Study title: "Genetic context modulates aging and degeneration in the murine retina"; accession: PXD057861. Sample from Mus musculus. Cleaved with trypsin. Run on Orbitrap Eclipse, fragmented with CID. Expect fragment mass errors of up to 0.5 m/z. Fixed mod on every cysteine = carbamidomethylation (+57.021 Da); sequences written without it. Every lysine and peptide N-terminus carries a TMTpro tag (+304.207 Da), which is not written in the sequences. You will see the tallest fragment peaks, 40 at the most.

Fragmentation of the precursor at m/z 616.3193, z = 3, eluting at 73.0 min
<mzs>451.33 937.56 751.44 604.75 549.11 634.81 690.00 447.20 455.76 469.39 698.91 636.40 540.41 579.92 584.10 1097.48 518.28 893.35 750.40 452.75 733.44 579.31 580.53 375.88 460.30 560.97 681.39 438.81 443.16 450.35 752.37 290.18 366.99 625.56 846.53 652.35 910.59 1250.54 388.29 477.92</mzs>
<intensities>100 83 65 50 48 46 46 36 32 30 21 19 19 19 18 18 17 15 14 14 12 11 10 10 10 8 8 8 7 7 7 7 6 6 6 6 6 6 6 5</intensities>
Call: TMDVWCNGQK
Confidence in the match: very strong, 99%
Error: -0.1 ppm
Share of listed intensity explained: 73%
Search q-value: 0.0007
From protein: Fas apoptotic inhibitory molecule 1 (Faim, Q9WUD8)
Termini: one end was not made by the enzyme
Fragment assignments: 451.33 = y1+; 937.56 = b5+; 751.44 = b4+; 549.11 = y6++ or b6++; 634.81 = b8++; 690.00 = b9-H2O++; 455.76 = y5++; 469.39 = b5++; 698.91 = b9++; 636.40 = y3+; 540.41 = b6-H2O++ or y6-NH3++; 1097.48 = b6+; 893.35 = y5-NH3+; 750.40 = y4+; 733.44 = y4-NH3+ or b4-H2O+; 579.31 = y2+; 375.88 = y4++; 460.30 = b5-H2O++; 752.37 = b4+ isotope; 290.18 = y2++; 652.35 = b3+; 910.59 = y5+; 1250.54 = b8-H2O+